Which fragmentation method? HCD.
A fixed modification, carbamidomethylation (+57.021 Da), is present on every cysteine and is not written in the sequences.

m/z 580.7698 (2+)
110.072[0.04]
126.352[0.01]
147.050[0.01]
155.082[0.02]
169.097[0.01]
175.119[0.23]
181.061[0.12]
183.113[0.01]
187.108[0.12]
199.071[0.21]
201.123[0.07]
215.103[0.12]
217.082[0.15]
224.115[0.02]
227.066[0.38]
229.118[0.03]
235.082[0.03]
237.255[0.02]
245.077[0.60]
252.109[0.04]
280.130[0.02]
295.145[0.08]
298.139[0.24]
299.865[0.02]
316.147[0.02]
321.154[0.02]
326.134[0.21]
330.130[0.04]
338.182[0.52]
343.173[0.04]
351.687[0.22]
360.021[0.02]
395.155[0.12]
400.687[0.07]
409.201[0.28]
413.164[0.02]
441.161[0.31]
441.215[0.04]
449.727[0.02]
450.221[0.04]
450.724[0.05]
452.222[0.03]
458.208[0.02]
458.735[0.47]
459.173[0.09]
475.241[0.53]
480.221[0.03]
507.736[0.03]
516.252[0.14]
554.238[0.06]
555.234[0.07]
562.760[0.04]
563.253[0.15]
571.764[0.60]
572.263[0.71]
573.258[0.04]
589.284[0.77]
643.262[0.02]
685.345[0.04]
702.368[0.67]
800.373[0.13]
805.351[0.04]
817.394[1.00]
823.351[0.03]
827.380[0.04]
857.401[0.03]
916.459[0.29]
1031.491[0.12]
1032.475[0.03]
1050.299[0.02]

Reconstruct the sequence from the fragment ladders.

The precursor m/z of 580.7698 at charge 2+ translates to a neutral mass of 1159.525 Da.

Take water plus a proton (19.018) as the start and read the y series from the C-terminus:
y1 175.119: +156.101 = R
y2 338.182: +163.063 = Y
y3 475.241: +137.059 = H
y4 589.284: +114.043 = N
y5 702.368: +113.084 = L/I
y6 817.394: +115.026 = D
y7 916.459: +99.065 = V
y8 1031.491: +115.032 = D
Last y ion to whole peptide (MH+): 129.04 = E

b ladder, starting at 1.007 for a proton, read from the N-terminus:
b2 245.077: +244.070 = a gap that fits D + E, or M(+15.99) + P (order open)
b4 459.173: +214.096 = a gap that fits D + V (order open)
b ion 823.351: +364.178 = residues left unassigned
Difference between MH+ less water and the last b ion: 319.17 = a gap that fits R + Y (order open)

The peptide comes out as EDVDLNHYR, calculated mass 1159.526 Da. The ladders do not distinguish L from I.

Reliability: near certain
Peak labels:
110.072,imm H
175.119,y1
187.108,DV-CO internal
201.123,DL-CO internal
215.103,DV internal
217.082,a2
224.115,NH-CO internal
227.066,b2-H2O
229.118,DL internal
245.077,b2
252.109,NH internal
295.145,y4^2+
316.147,a3
321.154,y2-NH3
326.134,b3-H2O
330.130,DVD internal
338.182,y2
343.173,y5-NH3^2+
351.687,y5^2+
400.687,y6-NH3^2+
409.201,y6^2+
441.161,b4-H2O
449.727,y7-H2O^2+
450.221,y7-NH3^2+
458.735,y7^2+
459.173,b4
475.241,y3
480.221,DLNH internal
507.736,y8-NH3^2+
516.252,y8^2+
571.764,precursor-H2O^2+
572.263,precursor-H2O^2+ isotope
589.284,y4
685.345,y5-NH3
702.368,y5
800.373,y6-NH3
805.351,b7-H2O
817.394,y6
823.351,b7
916.459,y7
1031.491,y8